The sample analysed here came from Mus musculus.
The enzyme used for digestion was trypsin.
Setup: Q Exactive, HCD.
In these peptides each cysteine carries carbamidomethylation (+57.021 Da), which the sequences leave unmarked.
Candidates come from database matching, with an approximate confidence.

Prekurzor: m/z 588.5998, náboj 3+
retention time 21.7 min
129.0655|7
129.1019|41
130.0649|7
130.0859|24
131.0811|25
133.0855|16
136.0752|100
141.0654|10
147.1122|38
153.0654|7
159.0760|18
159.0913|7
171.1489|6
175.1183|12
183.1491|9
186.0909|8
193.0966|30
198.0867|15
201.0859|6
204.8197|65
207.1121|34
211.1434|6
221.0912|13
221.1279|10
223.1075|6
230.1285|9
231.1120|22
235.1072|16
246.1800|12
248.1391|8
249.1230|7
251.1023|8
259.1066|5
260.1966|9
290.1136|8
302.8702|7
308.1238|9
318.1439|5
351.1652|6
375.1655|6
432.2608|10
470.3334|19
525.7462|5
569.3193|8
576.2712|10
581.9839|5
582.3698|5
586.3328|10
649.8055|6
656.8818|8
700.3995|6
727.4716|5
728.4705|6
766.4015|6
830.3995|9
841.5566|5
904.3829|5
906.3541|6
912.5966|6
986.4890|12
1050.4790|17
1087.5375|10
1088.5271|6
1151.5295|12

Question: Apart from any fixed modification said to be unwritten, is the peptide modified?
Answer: Yes. Modification(s): oxidation on M11.

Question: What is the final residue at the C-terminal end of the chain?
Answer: K (lysine).

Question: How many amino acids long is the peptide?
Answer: 15 amino acid residues.

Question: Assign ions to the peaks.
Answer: immonium Y (136.0752) | y1-H2O (129.1019) | y1 (147.1122) | a2 (131.0811) | y1-NH3 (130.0859) | b2 (159.0760) | y8 (1050.4790) | b3-H2O (198.0867) | y2 (246.1800) | y9 (1151.5295) | y8-CH4SO (986.4890) | y9-CH4SO (1087.5375) | y9^2 (576.2712) | y3 (432.2608) | b2-H2O (141.0654) | internal-SGY (308.1238) | internal-SGY-H2O (290.1136) | immonium W (159.0913) | y10^2 (649.8055) | y8^2 (525.7462)

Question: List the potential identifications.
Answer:
* ASGYSFTGHNM(+15.99)YWVK: near certain

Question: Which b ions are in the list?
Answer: b2.

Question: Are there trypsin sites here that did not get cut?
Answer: Count: 0.

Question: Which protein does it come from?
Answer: IgA heavy chain variable region (K7U6D5), residues 16 to 30.

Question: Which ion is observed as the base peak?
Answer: The m/z 136.0752 peak is immonium Y, meaning the immonium ion of tyrosine.